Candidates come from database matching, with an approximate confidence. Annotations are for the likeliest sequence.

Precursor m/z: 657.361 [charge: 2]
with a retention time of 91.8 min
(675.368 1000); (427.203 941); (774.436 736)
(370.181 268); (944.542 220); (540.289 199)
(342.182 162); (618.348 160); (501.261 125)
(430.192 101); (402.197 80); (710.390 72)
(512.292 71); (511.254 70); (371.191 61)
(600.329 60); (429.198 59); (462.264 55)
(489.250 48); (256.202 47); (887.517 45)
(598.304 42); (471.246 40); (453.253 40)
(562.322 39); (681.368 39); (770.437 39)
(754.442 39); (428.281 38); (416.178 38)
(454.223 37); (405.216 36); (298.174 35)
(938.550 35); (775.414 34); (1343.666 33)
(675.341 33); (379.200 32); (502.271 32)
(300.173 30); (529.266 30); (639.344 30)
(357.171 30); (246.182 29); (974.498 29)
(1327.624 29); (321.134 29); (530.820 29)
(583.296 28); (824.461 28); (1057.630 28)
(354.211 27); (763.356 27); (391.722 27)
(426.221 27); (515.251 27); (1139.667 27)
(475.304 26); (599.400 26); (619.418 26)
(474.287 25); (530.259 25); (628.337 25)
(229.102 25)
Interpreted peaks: 246.182 -> y2 | 474.287 -> y4 | 618.348 -> y6 | 675.368 -> y7 | 774.436 -> y8 | 887.517 -> y9 | 944.542 -> y10 | 1057.630 -> y11 | 370.181 -> b3 | 427.203 -> b4 | 540.289 -> b5 | 600.329 -> y6-18 | 229.102 -> a2 | 342.182 -> a3 | 512.292 -> a5
Matches: {"C[Pyro-carbamidomethyl]LIGLVGGSDIVK": "fair, 75%", "another sequence or form": "speculative, 25%"}
Measured neutral mass: 1312.707 Da

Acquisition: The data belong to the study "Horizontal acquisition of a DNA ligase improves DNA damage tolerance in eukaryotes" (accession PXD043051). This sample is of Adineta vaga origin. Sample details: material: whole animal soluble protein extract. The digestion used trypsin. Instrument: timsTOF Pro.